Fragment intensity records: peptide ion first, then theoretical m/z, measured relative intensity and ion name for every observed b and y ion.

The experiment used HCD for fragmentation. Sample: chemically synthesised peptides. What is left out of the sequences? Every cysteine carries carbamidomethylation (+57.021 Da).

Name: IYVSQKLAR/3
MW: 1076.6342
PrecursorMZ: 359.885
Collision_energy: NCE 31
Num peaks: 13
175.119 12 y1
244.171 1 y4++
246.156 13 y2
277.155 5 b2
308.200 2 y5++
351.716 54 y6++
359.240 32 y3
401.251 31 y7++
482.782 21 y8++
487.335 39 y4
615.394 20 y5
702.426 100 y6
801.494 8 y7

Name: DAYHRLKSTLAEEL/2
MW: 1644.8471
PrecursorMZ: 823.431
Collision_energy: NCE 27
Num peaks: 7
593.322 25 b10++
628.841 42 b11++
693.362 83 b12++
757.884 100 b13++
765.917 17 y13++
884.474 25 b7
1185.637 17 b10

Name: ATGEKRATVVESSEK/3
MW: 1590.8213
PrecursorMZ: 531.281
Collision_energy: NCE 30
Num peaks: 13
147.113 12 y1
173.092 15 b2
450.219 8 y4
457.756 4 b9++
507.291 4 b10++
571.812 4 b11++
579.262 8 y5
617.344 15 y11++
678.330 12 y6
681.865 8 y12++
710.376 100 y13++
723.365 8 b14++
760.899 19 y14++

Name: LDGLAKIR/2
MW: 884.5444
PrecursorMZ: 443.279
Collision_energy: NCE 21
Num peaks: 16
175.119 5 y1
229.118 15 b2
244.171 1 y4++
286.140 14 b3
288.203 5 y2
329.224 100 y6++
386.737 43 y7++
399.224 5 b4
416.298 12 y3
470.261 3 b5
487.335 41 y4
598.356 2 b6
600.419 4 y5
657.441 36 y6
711.440 4 b7
772.468 21 y7

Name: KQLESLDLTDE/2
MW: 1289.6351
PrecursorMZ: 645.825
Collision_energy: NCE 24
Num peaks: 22
148.060 37 y1
257.161 3 b2
263.087 100 y2
364.135 40 y3
370.245 11 b3
407.719 7 b7++
464.261 10 b8++
477.219 9 y4
499.287 20 b4
514.785 20 b9++
572.298 10 b10++
586.320 7 b5
592.246 8 y5
699.404 22 b6
705.330 2 y6
792.362 6 y7
814.430 42 b7
921.405 3 y8
927.515 51 b8
1028.562 51 b9
1034.489 1 y9
1143.589 23 b10

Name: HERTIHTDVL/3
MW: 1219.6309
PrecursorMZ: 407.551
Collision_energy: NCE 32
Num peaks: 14
132.102 26 y1
231.170 2 y2
262.632 1 b4++
267.109 5 b2
319.174 4 b5++
387.704 39 b6++
423.210 2 b3
438.228 9 b7++
495.741 100 b8++
524.258 5 b4
545.275 2 b9++
637.342 23 b5
774.401 5 b6
990.475 2 b8

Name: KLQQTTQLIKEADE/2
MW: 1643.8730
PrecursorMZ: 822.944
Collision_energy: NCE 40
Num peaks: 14
148.060 45 y1
242.186 65 b2
263.087 55 y2
370.245 35 b3
463.167 5 y4
498.303 10 b4
591.262 100 y5
599.351 20 b5
656.385 15 b11++
700.399 30 b6
704.346 15 y6
828.457 55 b7
941.541 55 b8
1054.625 20 b9

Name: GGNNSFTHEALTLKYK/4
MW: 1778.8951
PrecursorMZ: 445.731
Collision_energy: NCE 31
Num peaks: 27
115.050 63 b2
147.113 26 y1
229.093 22 b3
276.181 13 y4++
310.176 63 y2
326.705 26 y5++
343.136 3 b4
368.213 12 y9+++
383.247 8 y6++
401.896 39 y10+++
418.766 8 y7++
438.271 51 y3
450.919 23 y11+++
479.929 25 y12+++
483.287 10 y8++
517.944 3 y13+++
545.271 23 b15+++
551.355 63 y4
551.816 67 y9++
602.340 69 y10++
652.403 100 y5
675.874 32 y11++
719.390 38 y12++
765.487 28 y6
776.412 3 y13++
836.524 27 y7
965.567 27 y8

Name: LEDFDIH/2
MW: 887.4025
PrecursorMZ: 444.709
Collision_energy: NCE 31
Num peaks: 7
156.077 100 y1
243.134 15 b2
269.161 34 y2
384.188 9 y3
531.256 8 y4
646.283 18 y5
775.326 9 y6

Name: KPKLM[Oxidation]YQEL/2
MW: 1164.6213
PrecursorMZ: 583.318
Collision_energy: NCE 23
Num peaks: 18
132.102 4 y1
226.155 14 b2
261.145 12 y2
354.250 3 b3
389.203 3 y3
453.249 18 b7++
467.334 4 b4
517.771 100 b8++
519.270 4 y8++
552.266 4 y4
614.369 7 b5
699.302 3 y5
777.433 8 b6
812.386 2 y6
905.491 31 b7
940.481 10 y7
1034.534 7 b8
1037.534 16 y8